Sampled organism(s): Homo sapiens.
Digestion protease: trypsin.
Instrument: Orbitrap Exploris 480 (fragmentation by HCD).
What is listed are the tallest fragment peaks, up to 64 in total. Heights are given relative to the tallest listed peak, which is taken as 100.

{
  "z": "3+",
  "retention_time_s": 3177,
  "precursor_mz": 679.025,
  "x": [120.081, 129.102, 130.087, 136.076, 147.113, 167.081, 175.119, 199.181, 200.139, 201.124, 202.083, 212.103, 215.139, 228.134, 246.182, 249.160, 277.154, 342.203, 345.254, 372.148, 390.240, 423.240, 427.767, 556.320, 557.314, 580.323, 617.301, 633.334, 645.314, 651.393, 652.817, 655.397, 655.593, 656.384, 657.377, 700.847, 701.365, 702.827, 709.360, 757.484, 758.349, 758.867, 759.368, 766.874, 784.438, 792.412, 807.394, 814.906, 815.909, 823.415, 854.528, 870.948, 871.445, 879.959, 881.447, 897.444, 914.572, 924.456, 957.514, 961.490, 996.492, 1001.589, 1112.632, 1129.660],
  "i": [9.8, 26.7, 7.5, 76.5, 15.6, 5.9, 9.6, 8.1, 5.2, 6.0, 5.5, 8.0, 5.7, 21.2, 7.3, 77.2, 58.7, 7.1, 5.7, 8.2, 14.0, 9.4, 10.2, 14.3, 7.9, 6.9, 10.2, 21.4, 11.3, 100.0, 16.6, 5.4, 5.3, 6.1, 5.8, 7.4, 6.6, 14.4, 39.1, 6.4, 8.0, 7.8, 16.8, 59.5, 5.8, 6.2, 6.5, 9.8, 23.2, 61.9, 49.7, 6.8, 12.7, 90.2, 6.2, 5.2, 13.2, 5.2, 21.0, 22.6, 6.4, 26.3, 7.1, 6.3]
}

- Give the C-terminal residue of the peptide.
  Lysine (K)

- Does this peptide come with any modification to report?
  Modifications to report: none.

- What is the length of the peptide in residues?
  Number of residues: 18.

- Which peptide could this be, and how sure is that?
  LYLIDLAGSEDNRRTGNK
Chance of being right: 0.99

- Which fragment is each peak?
  129.102: y1-18
130.087: y1-17
136.076: Y immonium
147.113: y1
249.160: a2
277.154: b2
342.203: internal-LID
390.240: b3
423.240: y7^2+
557.314: y5-18
617.301: y11^2+
652.817: y12^2+
700.847: y13-17^2+
709.360: y13^2+
766.874: y14^2+
814.906: y15-17^2+
823.415: y15^2+
870.948: y16-18^2+
871.445: y16-17^2+
879.959: y16^2+
961.490: y17^2+

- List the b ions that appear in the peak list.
  b2 and b3.

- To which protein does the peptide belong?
  Kinesin-like protein KIF22 (KIF22, Q14807), residues 270 to 287.